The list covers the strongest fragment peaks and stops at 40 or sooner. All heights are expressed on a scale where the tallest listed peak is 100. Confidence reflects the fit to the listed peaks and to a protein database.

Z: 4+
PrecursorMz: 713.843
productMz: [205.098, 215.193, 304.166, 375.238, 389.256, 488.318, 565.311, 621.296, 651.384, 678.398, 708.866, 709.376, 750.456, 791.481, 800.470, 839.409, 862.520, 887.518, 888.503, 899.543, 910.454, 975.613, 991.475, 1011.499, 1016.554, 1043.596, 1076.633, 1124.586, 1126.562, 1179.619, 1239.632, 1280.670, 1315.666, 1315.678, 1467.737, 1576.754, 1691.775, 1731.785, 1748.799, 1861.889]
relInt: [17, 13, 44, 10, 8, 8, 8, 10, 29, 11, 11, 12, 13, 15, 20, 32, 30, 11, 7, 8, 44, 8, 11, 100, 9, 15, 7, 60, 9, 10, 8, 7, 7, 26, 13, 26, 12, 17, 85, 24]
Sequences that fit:
* AVADYTLEQIGDC(cam)TGNQEHVYLSLR, probability 99%
Calculated mass: 2851.3447 Da; Share of listed intensity explained: 37%; Backbone bonds with an ion: 13 of 24; Source protein: Apolipoprotein Bb, tandem duplicate 1 isoform X1 (apobb.1, A0A8M2B7H0); Precursor neutral mass: 2851.343 Da
Annotation: y15 = 1748.80, y5 = 651.38, y11 = 1315.68, y13 = 1576.75, y16 = 1861.89, y15-NH3 = 1731.79, y6 = 750.46, y14 = 1691.78, y12++ = 708.87, b9 = 991.48, y7 = 887.52, b6 = 621.30, y3 = 375.24, y8 = 1016.55, y4 = 488.32

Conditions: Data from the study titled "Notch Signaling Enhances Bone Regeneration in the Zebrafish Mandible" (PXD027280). Sample organism: Danio rerio. The study asks how Notch signaling affects bone regeneration after mandibular injury in zebrafish, using pharmacological Notch inhibition and conditional transgenic Notch stimulation. Proteomics of the regenerating mandible tissue was used to examine how Notch shapes the metabolic landscape of the callus. Experimental condition: material: regenerating mandible tissue. Digestion enzyme: trypsin. MS/MS acquired on Q Exactive HF. Charge deconvolution was applied to those fragments whose charge was readable.